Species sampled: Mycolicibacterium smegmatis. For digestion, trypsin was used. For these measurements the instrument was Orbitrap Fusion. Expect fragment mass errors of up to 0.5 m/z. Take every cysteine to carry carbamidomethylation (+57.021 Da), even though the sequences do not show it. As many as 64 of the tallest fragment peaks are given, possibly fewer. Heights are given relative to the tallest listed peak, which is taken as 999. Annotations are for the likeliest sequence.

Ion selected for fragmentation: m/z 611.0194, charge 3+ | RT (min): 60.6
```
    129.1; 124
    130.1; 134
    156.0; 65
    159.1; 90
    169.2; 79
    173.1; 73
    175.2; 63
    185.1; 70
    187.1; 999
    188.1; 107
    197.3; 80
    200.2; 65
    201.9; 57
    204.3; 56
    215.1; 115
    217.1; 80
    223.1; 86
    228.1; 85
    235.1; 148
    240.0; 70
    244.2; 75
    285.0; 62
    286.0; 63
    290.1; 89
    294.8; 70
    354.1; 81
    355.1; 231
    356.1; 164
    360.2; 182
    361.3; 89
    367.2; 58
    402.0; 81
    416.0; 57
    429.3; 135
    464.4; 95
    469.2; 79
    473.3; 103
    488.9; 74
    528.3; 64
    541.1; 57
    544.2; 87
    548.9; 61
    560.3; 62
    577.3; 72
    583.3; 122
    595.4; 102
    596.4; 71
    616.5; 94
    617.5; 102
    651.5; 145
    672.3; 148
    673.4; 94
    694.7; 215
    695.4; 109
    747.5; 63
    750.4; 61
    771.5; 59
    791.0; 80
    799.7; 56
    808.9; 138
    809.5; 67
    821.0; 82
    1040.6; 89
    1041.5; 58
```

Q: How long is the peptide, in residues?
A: Residues: 20.

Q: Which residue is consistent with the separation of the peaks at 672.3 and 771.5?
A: The interval measures 99.2 and matches valine (V), residue mass 99.1.

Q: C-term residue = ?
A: Lysine, i.e. K.

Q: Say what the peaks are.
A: 204.3 is y2 | 360.2 is y4 | 528.3 is y6 | 672.3 is y8 | 771.5 is y9 | 1040.6 is y12 | 694.7 is y15++ | 808.9 is y18++ | 215.1 is b2 | 129.1 is y1-H2O | 130.1 is y1-NH3 | 187.1 is a2 | 244.2 is a3 | 1041.5 is y12 isotope

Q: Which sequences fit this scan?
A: TLGATPHLGVLVSGPAGVGK (confidence 99%)